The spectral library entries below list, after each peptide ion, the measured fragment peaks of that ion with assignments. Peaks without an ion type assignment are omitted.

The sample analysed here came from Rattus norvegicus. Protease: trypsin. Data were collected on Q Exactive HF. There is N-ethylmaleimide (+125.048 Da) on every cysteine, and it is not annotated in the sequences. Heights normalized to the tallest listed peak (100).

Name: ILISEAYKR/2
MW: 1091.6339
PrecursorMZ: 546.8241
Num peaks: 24
84.0447 6 imm. E-H2O
84.0812 23 imm. K-NH3
86.0968 100 imm. L/I
101.1073 3 imm. K
102.0552 13 imm. E
112.0869 6 imm. R-NH3
136.0754 51 imm. Y
158.0922 5 y1-NH3
173.1275 4 IS-CO internal
175.1186 40 y1
189.0857 3 SE-CO internal
199.1800 55 a2
201.1222 4 IS internal
217.0813 7 SE internal
227.1749 42 b2
288.1181 4 SEA internal
377.1971 6 y6(2+)
433.7404 10 y7(2+)
490.2841 5 y8(2+)
537.3134 8 y4
666.3542 8 y5
753.3865 40 y6
866.4707 38 y7
979.5568 6 y8
Reliability: 99%

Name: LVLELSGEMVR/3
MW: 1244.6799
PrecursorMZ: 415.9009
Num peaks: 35
102.0553 43 imm. E
104.0528 25 imm. M
117.0659 6 SG-CO internal
145.0603 14 SG internal
158.0920 14 y1-NH3
159.0762 19 GE-CO internal
173.1285 11 LS-CO internal
175.1188 90 y1
183.1123 7 LS-H2O internal
185.1645 90 a2
187.0708 22 GE internal
201.1232 11 LS internal
203.1195 15 y3(2+)
213.1595 89 b2
215.1380 39 LE-CO internal
231.1144 6 MV internal
243.1340 71 LE internal
257.1601 16 y2-NH3
274.1026 7 SGE internal
274.1863 45 y2
318.1102 6 GEM internal
326.2432 29 b3
342.2001 14 VLE internal
356.2172 23 LEL internal
405.2271 100 y3
427.2916 11 a4
455.2858 29 b4
516.2574 12 y4-H2O
534.2675 32 y4
573.2832 9 y5-H2O
591.2931 73 y5
678.3228 43 y6
773.3997 9 y7-H2O
791.4058 22 y7
920.4453 9 y8
Reliability: 99%